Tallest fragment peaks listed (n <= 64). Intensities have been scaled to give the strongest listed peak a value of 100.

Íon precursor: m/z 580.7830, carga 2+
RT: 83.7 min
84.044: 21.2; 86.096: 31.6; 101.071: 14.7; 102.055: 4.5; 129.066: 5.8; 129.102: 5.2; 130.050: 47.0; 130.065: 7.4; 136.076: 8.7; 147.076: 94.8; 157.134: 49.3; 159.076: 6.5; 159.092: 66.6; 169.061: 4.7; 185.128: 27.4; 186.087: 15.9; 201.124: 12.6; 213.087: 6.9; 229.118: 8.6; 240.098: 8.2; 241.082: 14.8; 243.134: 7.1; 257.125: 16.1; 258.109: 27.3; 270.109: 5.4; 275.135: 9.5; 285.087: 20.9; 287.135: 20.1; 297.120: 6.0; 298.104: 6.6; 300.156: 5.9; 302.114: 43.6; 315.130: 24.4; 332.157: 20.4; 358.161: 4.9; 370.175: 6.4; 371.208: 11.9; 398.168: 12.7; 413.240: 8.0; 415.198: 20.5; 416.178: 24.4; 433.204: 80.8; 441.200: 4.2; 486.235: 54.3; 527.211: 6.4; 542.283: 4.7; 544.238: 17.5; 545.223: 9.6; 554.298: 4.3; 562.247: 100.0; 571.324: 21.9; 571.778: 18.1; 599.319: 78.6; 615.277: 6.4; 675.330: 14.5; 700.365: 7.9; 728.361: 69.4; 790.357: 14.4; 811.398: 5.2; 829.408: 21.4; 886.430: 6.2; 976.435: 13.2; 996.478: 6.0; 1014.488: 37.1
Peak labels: 147.08 y1; 275.14 y2; 332.16 y3; 433.20 y4; 562.25 y5; 675.33 y6; 790.36 y7; 976.44 y8; 185.13 b2; 371.21 b3; 486.24 b4; 599.32 b5; 728.36 b6; 829.41 b7; 886.43 b8; 1014.49 b9; 129.07 y1-H2O; 130.05 y1-NH3; 257.13 y2-H2O; 258.11 y2-NH3; 315.13 y3-NH3; 415.20 y4-H2O; 416.18 y4-NH3; 544.24 y5-H2O; 545.22 y5-NH3; 811.40 b7-H2O; 996.48 b9-H2O; 157.13 a2; 571.32 a5; 700.37 a6; 571.78 precursor-H2O++; 159.08 TG internal; 186.09 GQ internal; 201.12 DI-CO internal; 229.12 DI internal; 243.13 IE internal; 287.14 TGQ internal; 302.11 WD internal; 358.16 DIE internal; 84.04 imm. E-H2O; 86.10 imm. L/I; 101.07 imm. Q; 102.06 imm. E; 159.09 imm. W
Best hit: ALWDIETGQQ [99%]
Mods: none; Molecular formula: C51H77N13O18; Intensity explained: 89%; Cleavages seen: 8 of 9; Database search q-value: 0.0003; Precursor neutral mass: 1159.551 Da

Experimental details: This one is from Homo sapiens. The sample: run type: fraction series; strain: SK-N-MC expressing HLA-A*02:01; material: cells; health: Ewing sarcoma; treatment: interferon gamma; dose: 100 IU/mL; time: 24 h; extract: HLA class I peptides (bb7.2 immunoprecipitation); fraction: 2. The workflow contained no protease digestion step. MS instrument: Orbitrap Fusion | fragmentation: HCD.